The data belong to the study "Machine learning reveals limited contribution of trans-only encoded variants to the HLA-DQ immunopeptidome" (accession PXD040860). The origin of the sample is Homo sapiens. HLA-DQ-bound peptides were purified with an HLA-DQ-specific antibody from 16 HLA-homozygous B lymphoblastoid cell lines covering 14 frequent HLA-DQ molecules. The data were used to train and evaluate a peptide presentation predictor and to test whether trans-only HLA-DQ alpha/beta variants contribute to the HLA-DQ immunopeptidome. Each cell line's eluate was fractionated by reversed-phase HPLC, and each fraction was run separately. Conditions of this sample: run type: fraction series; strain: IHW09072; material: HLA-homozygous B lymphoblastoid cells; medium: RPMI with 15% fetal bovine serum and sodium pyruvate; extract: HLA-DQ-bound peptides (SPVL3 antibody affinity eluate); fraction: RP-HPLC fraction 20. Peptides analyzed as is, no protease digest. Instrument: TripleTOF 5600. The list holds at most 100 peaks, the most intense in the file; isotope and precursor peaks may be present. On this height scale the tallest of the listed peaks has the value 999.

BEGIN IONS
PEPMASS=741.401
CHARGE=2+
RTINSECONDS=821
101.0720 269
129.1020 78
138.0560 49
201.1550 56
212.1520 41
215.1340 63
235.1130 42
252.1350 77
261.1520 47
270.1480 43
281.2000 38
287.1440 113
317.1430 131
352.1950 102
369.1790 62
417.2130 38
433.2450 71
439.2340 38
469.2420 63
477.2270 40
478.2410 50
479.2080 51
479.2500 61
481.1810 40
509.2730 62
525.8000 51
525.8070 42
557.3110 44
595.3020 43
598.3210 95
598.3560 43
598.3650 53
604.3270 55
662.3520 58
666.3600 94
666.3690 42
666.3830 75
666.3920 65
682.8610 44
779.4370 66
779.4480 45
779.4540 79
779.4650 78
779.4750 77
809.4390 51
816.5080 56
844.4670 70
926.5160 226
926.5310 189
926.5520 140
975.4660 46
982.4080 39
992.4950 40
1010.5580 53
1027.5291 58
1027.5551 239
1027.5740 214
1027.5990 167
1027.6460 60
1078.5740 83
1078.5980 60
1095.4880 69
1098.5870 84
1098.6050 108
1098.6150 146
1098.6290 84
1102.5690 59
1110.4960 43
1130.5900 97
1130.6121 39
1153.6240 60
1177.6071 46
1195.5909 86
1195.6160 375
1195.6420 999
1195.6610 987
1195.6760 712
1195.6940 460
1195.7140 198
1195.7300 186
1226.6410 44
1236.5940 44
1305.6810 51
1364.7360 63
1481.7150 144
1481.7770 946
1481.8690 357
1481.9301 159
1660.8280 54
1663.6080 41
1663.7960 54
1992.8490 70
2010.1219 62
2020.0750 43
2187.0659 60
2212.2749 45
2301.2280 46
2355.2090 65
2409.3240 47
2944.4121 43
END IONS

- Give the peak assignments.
  352.1950 y3 +PHV, 439.2340 y4 +S, 666.3690 y6 +AR, 779.4540 y7 +L, 926.5160 y8 +F, 1027.5740 y9 +T, 1098.6050 y10 +A, 1195.6610 y11 +P, 598.3210 y11++, 662.3520 y12++ +Q, 287.1440 b3 +SAQ, 1130.5900 b11, 1364.7360 b13 +PH, 682.8610 b13++, 1010.5580 y9-NH3, 1177.6071 y11-H2O, 1305.6810 y12-H2O, 557.3110 b11-NH3++, 1481.7770 p, 252.1350 int PAT-H2O, 270.1480 int PAT, 417.2130 int PATF, 433.2450 int ATFL, 101.0720 immonium Q

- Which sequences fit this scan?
  SAQPATFLARSPHV
Certainty: 0.99
Runners-up: -